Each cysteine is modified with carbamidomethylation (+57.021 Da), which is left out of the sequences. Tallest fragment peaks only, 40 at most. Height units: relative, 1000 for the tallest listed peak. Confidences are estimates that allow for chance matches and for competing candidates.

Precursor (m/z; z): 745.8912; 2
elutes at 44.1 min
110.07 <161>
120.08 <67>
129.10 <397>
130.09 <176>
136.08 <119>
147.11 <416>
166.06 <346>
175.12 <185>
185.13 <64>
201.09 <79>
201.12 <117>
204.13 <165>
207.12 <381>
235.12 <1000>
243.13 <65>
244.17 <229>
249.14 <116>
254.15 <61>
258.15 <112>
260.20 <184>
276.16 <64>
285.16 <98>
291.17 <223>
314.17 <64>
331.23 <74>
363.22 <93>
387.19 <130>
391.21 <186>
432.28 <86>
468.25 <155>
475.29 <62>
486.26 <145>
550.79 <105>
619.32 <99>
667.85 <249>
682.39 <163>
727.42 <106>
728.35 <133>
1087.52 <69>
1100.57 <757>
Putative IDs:
1. GVPHPNSAAGQALSGK (confident, 99%)
Modifications: none
Calculated monoisotopic mass: 1489.7637 Da
Bonds covered: 8 of 15
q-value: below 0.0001
Precursor neutral mass: 1489.768 Da
Order not fixed by the main ion series: G1-V2, P5-Q11
Peak assignments:
147.11  y1+
204.13  y2+
291.17  y3+
475.29  y5+
1100.57  y12+
550.79  y12++
619.32  y13++
667.85  y14++
254.15  b3+
391.21  b4+
1087.52  b12+
130.09  y1-NH3+
129.10  a2+
363.22  a4+
185.13  AL internal
201.12  LS internal
207.12  PH-CO internal
235.12  PH internal
258.15  LSG internal
110.07  H immonium

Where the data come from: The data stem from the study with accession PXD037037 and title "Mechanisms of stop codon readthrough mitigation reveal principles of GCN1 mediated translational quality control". Species in the dataset: Caenorhabditis elegans and Homo sapiens. Protease for the digest: trypsin. Instrument = Q Exactive HF; fragmentation = HCD.